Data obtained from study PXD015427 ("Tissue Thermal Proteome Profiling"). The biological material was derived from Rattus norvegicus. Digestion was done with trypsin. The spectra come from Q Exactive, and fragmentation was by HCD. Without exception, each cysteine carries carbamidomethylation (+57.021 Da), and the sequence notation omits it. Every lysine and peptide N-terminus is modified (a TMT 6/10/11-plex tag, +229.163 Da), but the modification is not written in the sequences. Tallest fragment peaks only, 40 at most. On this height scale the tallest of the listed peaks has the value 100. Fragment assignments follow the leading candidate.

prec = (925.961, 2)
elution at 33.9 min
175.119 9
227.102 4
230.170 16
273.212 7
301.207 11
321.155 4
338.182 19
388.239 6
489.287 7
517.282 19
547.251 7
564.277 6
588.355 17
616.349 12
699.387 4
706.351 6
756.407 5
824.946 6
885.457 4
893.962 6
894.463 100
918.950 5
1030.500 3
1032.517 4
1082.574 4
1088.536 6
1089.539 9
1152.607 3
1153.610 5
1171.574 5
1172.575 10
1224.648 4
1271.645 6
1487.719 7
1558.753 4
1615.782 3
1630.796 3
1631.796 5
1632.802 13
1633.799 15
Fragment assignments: 175.119 [y1+] | 230.170 [cleaved tag] | 273.212 [a1+] | 301.207 [b1+] | 321.155 [y2-NH3+] | 338.182 [y2+] | 388.239 [b2+] | 489.287 [a3+] | 517.282 [b3+] | 547.251 [y4-NH3+] | 564.277 [y4+] | 588.355 [a4+] | 616.349 [b4+] | 699.387 [b5-CH4SO+] | 706.351 [y6+] | 756.407 [b6-CH4SO+] | 893.962 [parent-CH4SO++] | 1088.536 [y10+] | 1152.607 [b10-CH4SO+] | 1171.574 [y11-CH4SO+]
Peptide: ASEVM[Oxidation]GPVEAAPEYR [0.99]
Elemental formula: C77[13C]4H128N19[15N]O27S; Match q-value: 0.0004; Species: Rattus norvegicus; Observed mass: 1849.907 Da